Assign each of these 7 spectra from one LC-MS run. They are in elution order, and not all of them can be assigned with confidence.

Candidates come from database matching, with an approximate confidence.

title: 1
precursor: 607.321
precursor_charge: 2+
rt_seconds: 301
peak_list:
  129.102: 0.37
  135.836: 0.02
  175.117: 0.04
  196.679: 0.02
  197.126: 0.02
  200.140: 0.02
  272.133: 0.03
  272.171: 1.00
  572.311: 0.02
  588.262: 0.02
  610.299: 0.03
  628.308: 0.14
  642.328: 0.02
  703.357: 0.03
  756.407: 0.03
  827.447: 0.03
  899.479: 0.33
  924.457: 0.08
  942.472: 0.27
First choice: DAKPVMGKDPR (near certain)
Theoretical neutral mass: 1212.6285 Da | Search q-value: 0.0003
Ion assignments: 175.117 y_1; 197.126 internal-PV; 200.140 internal-AK; 272.171 y_2; 572.311 y_5; 628.308 internal-PVMGKD; 642.328 b_6; 703.357 y_6; 827.447 b_8; 899.479 y_8; 924.457 b_9-H2O; 942.472 b_9

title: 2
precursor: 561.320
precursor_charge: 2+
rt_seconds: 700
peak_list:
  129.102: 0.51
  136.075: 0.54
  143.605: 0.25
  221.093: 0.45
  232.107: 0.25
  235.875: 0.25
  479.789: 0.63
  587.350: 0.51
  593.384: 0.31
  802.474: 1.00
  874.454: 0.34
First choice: YGVSKEVLAR (very likely)
Theoretical neutral mass: 1120.6241 Da | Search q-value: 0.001
Ion assignments: 136.075 imm. Y; 221.093 b_2; 479.789 y_9 2+; 587.350 y_5; 802.474 y_7

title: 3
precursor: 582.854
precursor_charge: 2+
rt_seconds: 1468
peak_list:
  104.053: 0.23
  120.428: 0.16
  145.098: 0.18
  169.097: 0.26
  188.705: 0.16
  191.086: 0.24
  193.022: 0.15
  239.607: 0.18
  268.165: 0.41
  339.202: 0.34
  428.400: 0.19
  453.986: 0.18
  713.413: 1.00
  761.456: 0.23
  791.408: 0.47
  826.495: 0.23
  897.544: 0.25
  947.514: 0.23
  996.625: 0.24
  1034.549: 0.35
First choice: APVAIPAGVEIK (very likely)
Theoretical neutral mass: 1163.6914 Da | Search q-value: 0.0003
Ion assignments: 169.097 b_2; 268.165 b_3; 339.202 b_4; 713.413 y_7; 826.495 y_8; 897.544 y_9; 996.625 y_10

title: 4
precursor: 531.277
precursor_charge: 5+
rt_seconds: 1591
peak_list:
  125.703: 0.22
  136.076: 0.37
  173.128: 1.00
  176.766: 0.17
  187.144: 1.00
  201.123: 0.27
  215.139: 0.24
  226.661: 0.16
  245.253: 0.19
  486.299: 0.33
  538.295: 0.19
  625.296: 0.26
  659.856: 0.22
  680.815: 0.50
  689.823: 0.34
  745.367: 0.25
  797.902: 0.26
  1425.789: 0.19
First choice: TVIDRTQMIYNLEDHSHIPNKK (toss-up)
Ion assignments: 136.076 imm. Y; 173.128 a_2; 201.123 b_2; 486.299 y_4; 538.295 y_9 2+; 797.902 y_13 2+

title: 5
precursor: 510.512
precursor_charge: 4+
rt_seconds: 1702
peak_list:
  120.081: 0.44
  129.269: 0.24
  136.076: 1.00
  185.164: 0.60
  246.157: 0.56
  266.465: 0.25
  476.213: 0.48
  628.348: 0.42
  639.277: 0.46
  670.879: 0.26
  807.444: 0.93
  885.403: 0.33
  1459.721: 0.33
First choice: ELLHYGVDKVFVYDDAR (very likely)
Theoretical neutral mass: 2038.0160 Da | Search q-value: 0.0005
Ion assignments: 120.081 imm. F; 136.076 imm. Y; 246.157 y_2; 476.213 y_4; 639.277 y_5; 885.403 y_7

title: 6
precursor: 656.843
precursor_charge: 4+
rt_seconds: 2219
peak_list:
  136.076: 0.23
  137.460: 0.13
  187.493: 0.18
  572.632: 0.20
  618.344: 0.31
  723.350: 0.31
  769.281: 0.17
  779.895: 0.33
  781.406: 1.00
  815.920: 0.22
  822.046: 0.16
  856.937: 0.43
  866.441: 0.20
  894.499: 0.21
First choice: GRDAEAKLPDTAYGLATIYAITGEK (toss-up)
Ion assignments: 136.076 imm. Y; 618.344 y_6; 723.350 b_14 2+; 779.895 b_15 2+; 781.406 y_7; 856.937 b_17-H2O 2+; 894.499 y_8

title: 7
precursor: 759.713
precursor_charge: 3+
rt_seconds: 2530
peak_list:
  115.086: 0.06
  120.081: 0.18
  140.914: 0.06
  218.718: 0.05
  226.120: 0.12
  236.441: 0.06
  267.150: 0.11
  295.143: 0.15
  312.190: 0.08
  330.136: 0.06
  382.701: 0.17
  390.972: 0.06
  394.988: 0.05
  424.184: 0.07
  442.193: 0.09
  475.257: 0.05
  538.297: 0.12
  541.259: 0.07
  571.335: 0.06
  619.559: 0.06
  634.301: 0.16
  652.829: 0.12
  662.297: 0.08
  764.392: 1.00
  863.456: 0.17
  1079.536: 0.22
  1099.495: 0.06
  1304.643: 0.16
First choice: FFFGYPITPQSEVPEYLSR (very likely)
Theoretical neutral mass: 2276.1154 Da | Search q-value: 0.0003
Ion assignments: 120.081 imm. F; 226.120 internal-PQ; 267.150 a_2; 295.143 b_2; 312.190 internal-PIT; 382.701 y_6 2+; 442.193 internal-PQSE; 475.257 internal-YPIT; 538.297 y_4; 541.259 internal-PQSEV; 634.301 a_5; 652.829 y_11 2+; 662.297 b_5; 764.392 y_6; 863.456 y_7; 1079.536 y_9; 1304.643 y_11

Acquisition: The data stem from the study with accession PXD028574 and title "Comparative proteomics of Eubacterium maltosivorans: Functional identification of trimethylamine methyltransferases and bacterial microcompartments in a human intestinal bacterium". Taxonomy: Eubacterium maltosivorans. Proteolysis was carried out with trypsin. Instrument = Orbitrap Exploris 480; fragmentation = HCD.